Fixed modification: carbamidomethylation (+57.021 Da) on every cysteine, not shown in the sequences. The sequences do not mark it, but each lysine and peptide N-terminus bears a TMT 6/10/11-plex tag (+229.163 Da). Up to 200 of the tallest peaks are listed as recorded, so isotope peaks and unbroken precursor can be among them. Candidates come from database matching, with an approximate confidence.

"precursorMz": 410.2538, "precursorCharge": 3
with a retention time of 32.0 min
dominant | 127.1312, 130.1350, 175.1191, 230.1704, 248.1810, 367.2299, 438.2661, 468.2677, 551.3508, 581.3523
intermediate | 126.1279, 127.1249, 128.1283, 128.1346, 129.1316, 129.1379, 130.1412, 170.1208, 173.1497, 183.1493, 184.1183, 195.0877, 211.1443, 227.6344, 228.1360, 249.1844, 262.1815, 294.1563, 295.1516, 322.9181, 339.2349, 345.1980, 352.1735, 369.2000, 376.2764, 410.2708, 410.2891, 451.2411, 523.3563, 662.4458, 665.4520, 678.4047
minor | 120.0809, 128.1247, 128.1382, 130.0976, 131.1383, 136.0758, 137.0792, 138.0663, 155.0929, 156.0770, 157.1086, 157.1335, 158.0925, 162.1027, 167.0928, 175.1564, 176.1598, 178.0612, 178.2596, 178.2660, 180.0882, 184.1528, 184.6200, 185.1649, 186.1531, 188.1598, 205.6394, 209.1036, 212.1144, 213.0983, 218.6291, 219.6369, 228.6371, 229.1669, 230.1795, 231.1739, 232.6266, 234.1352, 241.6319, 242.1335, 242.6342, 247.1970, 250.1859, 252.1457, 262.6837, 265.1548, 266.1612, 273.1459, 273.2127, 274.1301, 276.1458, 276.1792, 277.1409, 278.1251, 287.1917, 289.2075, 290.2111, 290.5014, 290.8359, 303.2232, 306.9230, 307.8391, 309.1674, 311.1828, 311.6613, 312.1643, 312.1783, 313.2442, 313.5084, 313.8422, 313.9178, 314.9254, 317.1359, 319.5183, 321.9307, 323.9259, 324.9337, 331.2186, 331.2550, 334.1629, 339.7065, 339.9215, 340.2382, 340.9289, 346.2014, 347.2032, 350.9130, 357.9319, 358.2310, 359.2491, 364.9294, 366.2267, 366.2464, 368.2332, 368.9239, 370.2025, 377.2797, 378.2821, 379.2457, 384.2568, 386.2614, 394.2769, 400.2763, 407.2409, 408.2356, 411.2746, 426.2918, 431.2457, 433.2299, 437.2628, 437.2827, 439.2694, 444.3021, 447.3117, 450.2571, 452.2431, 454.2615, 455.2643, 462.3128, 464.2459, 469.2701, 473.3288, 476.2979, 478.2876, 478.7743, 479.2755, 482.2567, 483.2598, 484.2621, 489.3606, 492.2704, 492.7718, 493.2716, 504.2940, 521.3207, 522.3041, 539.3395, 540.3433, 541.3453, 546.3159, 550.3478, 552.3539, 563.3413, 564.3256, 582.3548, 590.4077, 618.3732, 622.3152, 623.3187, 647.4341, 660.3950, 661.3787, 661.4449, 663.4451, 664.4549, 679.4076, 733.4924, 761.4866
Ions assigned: 126.1279 = reporter | 127.1249 = reporter | 127.1312 = reporter | 128.1247 = reporter | 128.1283 = reporter | 128.1346 = reporter | 128.1382 = reporter | 129.1316 = reporter | 129.1379 = reporter | 130.1350 = reporter | 130.1412 = reporter | 131.1383 = reporter | 157.1086 = y1-H2O | 158.0925 = y1-NH3 | 167.0928 = GH-CO internal | 175.1191 = y1 | 183.1493 = LP-CO internal | 184.1183 = b1++ | 184.1528 = LP-CO internal iso1 | 184.6200 = b1++ iso1 | 195.0877 = GH internal | 211.1443 = LP internal | 219.6369 = b2++ | 230.1704 = whole tag | 231.1739 = whole tag iso1 | 276.1792 = b3++ | 294.1563 = VGH internal | 295.1516 = y2-NH3 | 312.1783 = y2 | 339.2349 = a1 | 339.7065 = y6++ | 340.2382 = a1 iso1 | 352.1735 = y3-NH3 | 367.2299 = b1 | 368.2332 = b1 iso1 | 369.2000 = y3 | 370.2025 = y3 iso1 | 407.2409 = LVGH internal | 438.2661 = b2 | 439.2694 = b2 iso1 | 450.2571 = y4-H2O | 451.2411 = y4-NH3 | 452.2431 = y4-NH3 iso1 | 468.2677 = y4 | 469.2701 = y4 iso1 | 504.2940 = PLVGH internal | 523.3563 = a3 | 551.3508 = b3 | 552.3539 = b3 iso1 | 564.3256 = y5-NH3 | 581.3523 = y5 | 582.3548 = y5 iso1 | 661.3787 = y6-NH3 | 678.4047 = y6 | 679.4076 = y6 iso1 | 733.4924 = a5 | 761.4866 = b5
Top candidate: HALPLVGHR (confidence 0.99)
Monoisotopic mass: 1227.7403 Da
Explained intensity: 65%
Bond coverage: 8 of 8
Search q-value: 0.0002

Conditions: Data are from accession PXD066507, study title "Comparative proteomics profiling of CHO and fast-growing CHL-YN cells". This one is from Cricetulus griseus. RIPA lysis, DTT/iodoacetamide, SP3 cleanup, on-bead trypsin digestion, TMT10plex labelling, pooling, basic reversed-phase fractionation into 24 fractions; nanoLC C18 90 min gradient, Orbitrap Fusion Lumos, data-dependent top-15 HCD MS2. Sample details: tmt channels: CHO-K1-IgG cells, CHL-YN-IgG cells, lung tissue (triplicates); fraction: 12. For digestion, trypsin was used. Fragmentation was carried out by HCD, with Orbitrap Fusion Lumos as the instrument.